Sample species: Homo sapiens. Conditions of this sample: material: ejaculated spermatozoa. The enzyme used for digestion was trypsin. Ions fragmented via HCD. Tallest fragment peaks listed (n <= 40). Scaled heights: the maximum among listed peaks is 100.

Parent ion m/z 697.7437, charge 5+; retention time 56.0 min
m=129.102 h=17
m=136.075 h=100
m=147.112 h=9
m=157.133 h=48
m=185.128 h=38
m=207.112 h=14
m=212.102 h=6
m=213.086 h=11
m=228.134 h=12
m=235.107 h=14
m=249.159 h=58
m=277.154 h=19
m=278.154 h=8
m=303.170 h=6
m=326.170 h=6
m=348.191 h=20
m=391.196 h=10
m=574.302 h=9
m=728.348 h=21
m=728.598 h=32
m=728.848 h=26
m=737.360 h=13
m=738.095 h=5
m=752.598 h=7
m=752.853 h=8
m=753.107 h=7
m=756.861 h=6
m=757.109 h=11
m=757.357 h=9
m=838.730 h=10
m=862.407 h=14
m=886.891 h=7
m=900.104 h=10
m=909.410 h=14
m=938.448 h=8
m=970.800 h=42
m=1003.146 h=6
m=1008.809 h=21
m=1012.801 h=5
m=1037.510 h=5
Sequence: LAYINPDLALEEKNKGNEC(+57.02)FQKGDYPQAMK
Est. probability: 99%
Formula: C153H238N40O49S2; Monoisotopic mass: 3483.6803 Da; Mass error: +0.5 ppm; Matched intensity: 78%; Protein's organism: Homo sapiens; Measured neutral mass: 3483.682 Da
Interpreted peaks:
m=129.102 h=17 <y1-H2O>
m=136.075 h=100 <imm(Y)>
m=147.112 h=9 <y1>
m=157.133 h=48 <a2>
m=185.128 h=38 <b2>
m=207.112 h=14 <internal AY-CO>
m=212.102 h=6 <internal NP>
m=213.086 h=11 <internal PD>
m=228.134 h=12 <internal IN>
m=235.107 h=14 <internal AY>
m=249.159 h=58 <internal YI-CO>
m=277.154 h=19 <internal YI>
m=278.154 h=8 <y2>
m=303.170 h=6 <?>
m=326.170 h=6 <internal PDL>
m=348.191 h=20 <b3>
m=391.196 h=10 <internal YIN>
m=574.302 h=9 <y5>
m=728.348 h=21 <?>
m=728.598 h=32 <?>
m=728.848 h=26 <?>
m=737.360 h=13 <y6>
m=738.095 h=5 <?>
m=752.598 h=7 <?>
m=752.853 h=8 <?>
m=753.107 h=7 <?>
m=756.861 h=6 <?>
m=757.109 h=11 <?>
m=757.357 h=9 <?>
m=838.730 h=10 <y21+++>
m=862.407 h=14 <y22+++>
m=886.891 h=7 <y15++>
m=900.104 h=10 <y23+++>
m=909.410 h=14 <y8>
m=938.448 h=8 <y24+++>
m=970.800 h=42 <y25+++>
m=1003.146 h=6 <?>
m=1008.809 h=21 <y26+++>
m=1012.801 h=5 <?>
m=1037.510 h=5 <y9>